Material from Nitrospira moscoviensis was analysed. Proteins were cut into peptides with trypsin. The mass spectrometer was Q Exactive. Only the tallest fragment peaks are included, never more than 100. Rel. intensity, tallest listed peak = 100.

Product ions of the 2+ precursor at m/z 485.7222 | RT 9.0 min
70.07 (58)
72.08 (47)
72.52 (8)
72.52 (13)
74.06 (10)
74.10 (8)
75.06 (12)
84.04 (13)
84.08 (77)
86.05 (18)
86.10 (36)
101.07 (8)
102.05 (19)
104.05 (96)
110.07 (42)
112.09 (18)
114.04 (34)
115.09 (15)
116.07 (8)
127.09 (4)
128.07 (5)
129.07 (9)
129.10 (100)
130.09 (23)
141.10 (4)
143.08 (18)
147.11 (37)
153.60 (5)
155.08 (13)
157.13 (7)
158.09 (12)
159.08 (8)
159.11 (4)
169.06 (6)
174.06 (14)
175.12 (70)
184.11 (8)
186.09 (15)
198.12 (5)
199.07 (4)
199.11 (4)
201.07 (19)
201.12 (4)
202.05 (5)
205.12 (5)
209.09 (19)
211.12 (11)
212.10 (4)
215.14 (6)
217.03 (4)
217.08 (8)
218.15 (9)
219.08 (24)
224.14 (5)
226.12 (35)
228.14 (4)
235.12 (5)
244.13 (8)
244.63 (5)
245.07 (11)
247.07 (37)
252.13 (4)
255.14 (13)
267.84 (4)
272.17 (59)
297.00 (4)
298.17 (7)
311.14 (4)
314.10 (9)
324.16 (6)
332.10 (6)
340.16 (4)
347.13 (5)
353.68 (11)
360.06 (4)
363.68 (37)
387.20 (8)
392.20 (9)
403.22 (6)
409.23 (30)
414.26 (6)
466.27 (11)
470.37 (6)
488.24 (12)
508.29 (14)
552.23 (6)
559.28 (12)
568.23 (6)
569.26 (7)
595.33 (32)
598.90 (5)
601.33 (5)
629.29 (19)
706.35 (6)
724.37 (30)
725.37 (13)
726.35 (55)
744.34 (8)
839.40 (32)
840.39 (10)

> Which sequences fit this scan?
MDESVHPR
Confidence: near certain, 99%

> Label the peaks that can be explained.
175.12 is y1, 272.17 is y2, 409.23 is y3, 508.29 is y4, 595.33 is y5, 298.17 is y5^2, 724.37 is y6, 839.40 is y7, 247.07 is b2, 158.09 is y1-17, 255.14 is y2-17, 392.20 is y3-17, 706.35 is y6-18, 353.68 is y6-18^2, 219.08 is a2, 314.10 is internal DES-18, 324.16 is internal SVH, 332.10 is internal DES, 70.07 is P immonium, 72.08 is V immonium, 84.04 is E-18 immonium, 102.05 is E immonium, 104.05 is M immonium, 110.07 is H immonium, 112.09 is R-17 immonium

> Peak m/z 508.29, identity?
m/z 508.29 is identified as y4, representing the last 4 residues (VHPR), charge 1+.

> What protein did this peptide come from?
Uncharacterized protein (NITMOv2_4308, A0A0K2GII8), residues 2 to 9.